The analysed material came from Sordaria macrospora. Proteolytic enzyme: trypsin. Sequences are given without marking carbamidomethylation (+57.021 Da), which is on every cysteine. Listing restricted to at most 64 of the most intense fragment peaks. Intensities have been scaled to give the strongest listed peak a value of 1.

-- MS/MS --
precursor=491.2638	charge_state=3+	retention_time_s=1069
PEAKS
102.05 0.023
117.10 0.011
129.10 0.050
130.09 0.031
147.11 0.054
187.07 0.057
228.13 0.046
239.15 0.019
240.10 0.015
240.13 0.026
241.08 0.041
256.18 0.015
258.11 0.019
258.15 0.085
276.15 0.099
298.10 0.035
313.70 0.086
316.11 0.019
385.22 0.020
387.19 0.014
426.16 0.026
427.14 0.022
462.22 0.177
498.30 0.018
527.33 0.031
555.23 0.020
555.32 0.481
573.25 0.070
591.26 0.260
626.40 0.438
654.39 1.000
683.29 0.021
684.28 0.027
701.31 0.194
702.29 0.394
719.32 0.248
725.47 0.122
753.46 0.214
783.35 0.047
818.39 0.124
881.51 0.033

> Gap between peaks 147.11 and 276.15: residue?
Observed 129.04, residue mass 129.04, matched to glutamate (E).

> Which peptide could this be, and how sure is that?
- VRELGVVQEGEEK: confident, 99%

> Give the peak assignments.
- y1-18, 129.10
- y1-17, 130.09
- y1, 147.11
- internal-EG, 187.07
- internal-VQ, 228.13
- b2-17, 239.15
- internal-QE-18, 240.10
- b2, 256.18
- internal-QE, 258.11
- y2-18, 258.15
- y2, 276.15
- internal-EGE-18, 298.10
- internal-EGE, 316.11
- b3, 385.22
- y3-18, 387.19
- y4, 462.22
- b4, 498.30
- a5, 527.33
- b5, 555.32
- y5-18, 573.25
- y5, 591.26
- a6, 626.40
- b6, 654.39
- y6-18, 701.31
- y6-17, 702.29
- y6, 719.32
- a7, 725.47
- b7, 753.46
- y7, 818.39
- b8, 881.51